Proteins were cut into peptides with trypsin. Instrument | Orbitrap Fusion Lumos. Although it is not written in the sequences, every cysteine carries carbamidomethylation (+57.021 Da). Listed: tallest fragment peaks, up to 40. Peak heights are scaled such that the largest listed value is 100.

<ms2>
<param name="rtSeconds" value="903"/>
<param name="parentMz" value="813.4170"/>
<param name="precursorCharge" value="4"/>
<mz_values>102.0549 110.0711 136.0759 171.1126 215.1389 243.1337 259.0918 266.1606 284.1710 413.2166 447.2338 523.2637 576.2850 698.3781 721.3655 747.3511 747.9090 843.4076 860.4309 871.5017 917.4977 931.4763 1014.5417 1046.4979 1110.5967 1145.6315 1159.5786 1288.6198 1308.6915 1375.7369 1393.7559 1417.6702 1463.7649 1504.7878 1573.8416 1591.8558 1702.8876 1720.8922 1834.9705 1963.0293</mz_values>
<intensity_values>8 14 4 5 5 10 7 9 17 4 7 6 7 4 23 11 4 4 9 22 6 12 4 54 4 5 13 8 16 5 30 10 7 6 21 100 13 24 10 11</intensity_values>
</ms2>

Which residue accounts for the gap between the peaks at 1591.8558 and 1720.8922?
gap=129.0364; residue=glutamate (E); residue mass=129.0426

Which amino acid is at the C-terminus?
Lysine, symbol K.

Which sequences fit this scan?
YPMALGNLADLEELEPTPGRPDPLTLYHK, 98%

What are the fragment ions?
1591.86 -> y14+, 1046.50 -> b10+, 1393.76 -> y12+, 1720.89 -> y15+, 871.50 -> y7+, 1573.84 -> y14-H2O+, 284.17 -> y2+, 110.07 -> imm H, 1159.58 -> b11+, 1702.89 -> y15-H2O+, 931.48 -> b9+, 747.35 -> b7+, 1963.03 -> y17+, 1417.67 -> b13+, 243.13 -> internal LE, 266.16 -> y2-H2O+, 860.43 -> b8+, 1288.62 -> b12+, 102.05 -> imm E, 259.09 -> internal EE, 447.23 -> y3+, 576.29 -> b5+, 917.50 -> y16++, 523.26 -> internal PGRPD, 215.14 -> internal LT, 171.11 -> internal LG, 1375.74 -> y12-H2O+, 747.91 -> y13++, 843.41 -> b8-NH3+, 136.08 -> imm Y

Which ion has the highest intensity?
The ion y14+ accounts for m/z 1591.8558: the last 14 residues (PTPGRPDPLTLYHK), charge 1+.